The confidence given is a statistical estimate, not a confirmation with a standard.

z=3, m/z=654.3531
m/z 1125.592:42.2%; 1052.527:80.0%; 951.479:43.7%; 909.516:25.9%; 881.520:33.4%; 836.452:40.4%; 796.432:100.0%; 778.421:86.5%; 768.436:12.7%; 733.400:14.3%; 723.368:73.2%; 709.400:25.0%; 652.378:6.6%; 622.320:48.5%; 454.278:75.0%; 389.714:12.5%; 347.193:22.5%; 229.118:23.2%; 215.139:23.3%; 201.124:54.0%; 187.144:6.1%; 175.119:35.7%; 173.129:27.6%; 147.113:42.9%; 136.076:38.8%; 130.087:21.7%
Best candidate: RVPTPTGSLTDLTFQAEK
Estimated probability: 99%
Could also be: none close
Modified residues: none
Theoretical neutral mass: 1960.0266 Da
Mass error: +5.6 ppm
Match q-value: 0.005
Neutral mass: 1960.037 Da
Residues whose order the peaks leave open: R1-T4, P5-T6, F14-Q15, A16-E17
Explained peaks: b8 = 796.432, b8-18 = 778.421, y9 = 1052.527, b4 = 454.278, y6 = 723.368, int. SL = 201.124, y5 = 622.320, y8 = 951.479, y1 = 147.113, b11 = 1125.592, y7 = 836.452, a9 = 881.520, int. SL-28 = 173.129, b9 = 909.516, b7 = 709.400, int. LT = 215.139, int. DL = 229.118, y3 = 347.193, y1-17 = 130.087, a8 = 768.436, b8-18(2+) = 389.714, b6 = 652.378, int. LT-28 = 187.144

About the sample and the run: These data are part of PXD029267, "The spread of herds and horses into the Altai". Recorded for this sample: organism: Homo sapiens; material: dental calculus (ancient). The protease used was trypsin. Tandem mass spectra were obtained on Q Exactive HF.